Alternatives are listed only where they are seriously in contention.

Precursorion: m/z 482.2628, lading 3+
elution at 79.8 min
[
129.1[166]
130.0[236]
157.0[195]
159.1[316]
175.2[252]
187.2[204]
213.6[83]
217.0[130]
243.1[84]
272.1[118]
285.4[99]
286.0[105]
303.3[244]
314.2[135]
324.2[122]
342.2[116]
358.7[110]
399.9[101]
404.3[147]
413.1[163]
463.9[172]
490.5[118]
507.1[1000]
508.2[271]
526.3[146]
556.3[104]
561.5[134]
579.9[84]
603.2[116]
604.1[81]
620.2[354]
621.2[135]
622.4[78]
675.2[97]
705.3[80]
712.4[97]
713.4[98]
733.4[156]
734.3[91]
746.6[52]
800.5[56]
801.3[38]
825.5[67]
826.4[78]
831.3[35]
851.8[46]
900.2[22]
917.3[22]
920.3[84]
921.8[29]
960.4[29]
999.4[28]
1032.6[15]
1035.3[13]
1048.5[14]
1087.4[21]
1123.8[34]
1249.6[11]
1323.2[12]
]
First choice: VNQAIWLLCTGAR (confidence 0.99)
Mods: none
Calculated mass: 1443.7657 Da
Explained intensity: 53%
Bond coverage: 9 of 12
Precursor neutral mass: 1443.767 Da
Matched peaks: {"175.2": "y1", "303.3": "y3", "404.3": "y4", "507.1": "y5", "620.2": "y6", "733.4": "y7", "1032.6": "y9", "342.2": "b3", "526.3": "b5", "712.4": "b6", "825.5": "b7", "324.2": "b3-H2O", "314.2": "a3", "413.1": "b4 or b7²⁺", "159.1": "imm W", "508.2": "y5 13C", "621.2": "y6 13C", "734.3": "y7 13C"}

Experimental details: Sample organism: Xenopus laevis. Sample conditions: material: egg extract; extract: biotinylated H3.3 N-terminal tail peptide pull-down, streptavidin beads. Digested with trypsin. Fragmentation by HCD; spectra measured on Orbitrap Fusion. Fragments were measured at unit resolution, so match them within 0.5 m/z.